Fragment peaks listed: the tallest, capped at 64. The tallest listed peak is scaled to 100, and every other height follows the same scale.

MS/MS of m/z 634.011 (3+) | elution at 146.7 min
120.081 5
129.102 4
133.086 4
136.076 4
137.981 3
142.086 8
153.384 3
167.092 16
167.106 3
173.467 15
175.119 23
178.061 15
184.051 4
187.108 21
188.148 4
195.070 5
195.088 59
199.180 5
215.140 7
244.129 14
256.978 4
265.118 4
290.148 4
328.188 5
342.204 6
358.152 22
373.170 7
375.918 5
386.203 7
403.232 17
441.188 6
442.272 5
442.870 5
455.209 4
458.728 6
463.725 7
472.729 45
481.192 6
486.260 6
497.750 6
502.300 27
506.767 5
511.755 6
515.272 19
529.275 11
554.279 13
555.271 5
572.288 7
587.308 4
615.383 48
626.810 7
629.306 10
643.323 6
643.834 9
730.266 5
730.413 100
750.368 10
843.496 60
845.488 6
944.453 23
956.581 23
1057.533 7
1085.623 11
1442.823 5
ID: GHYTIGK(cm)EIIDLVLDR [moderate]
Precursor neutral mass: 1899.011 Da
Labelled peaks:
m/z 136.076: immonium Y
m/z 167.092: a2
m/z 175.119: y1
m/z 195.088: b2
m/z 215.140: internal-TI
m/z 244.129: internal-GK(cm)
m/z 265.118: internal-YT
m/z 290.148: y2
m/z 328.188: internal-DLV
m/z 342.204: internal-IID
m/z 358.152: b3
m/z 373.170: internal-GK(cm)E
m/z 386.203: y3-NH3
m/z 403.232: y3
m/z 441.188: b4-H2O
m/z 463.725: b8-H2O++
m/z 472.729: b8++
m/z 486.260: internal-IGK(cm)E
m/z 502.300: y4
m/z 529.275: b9++
m/z 554.279: b5-H2O
m/z 572.288: b5
m/z 615.383: y5
m/z 629.306: b6
m/z 643.323: b11++
m/z 730.413: y6
m/z 843.496: y7
m/z 944.453: b8
m/z 956.581: y8
m/z 1057.533: b9
m/z 1085.623: y9

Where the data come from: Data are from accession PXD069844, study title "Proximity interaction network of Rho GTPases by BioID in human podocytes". The sample comes from Homo sapiens. Conditions of this sample: material: immortalized podocytes, streptavidin pulldown. Protein cleavage by trypsin. Instrument of acquisition: Orbitrap Fusion.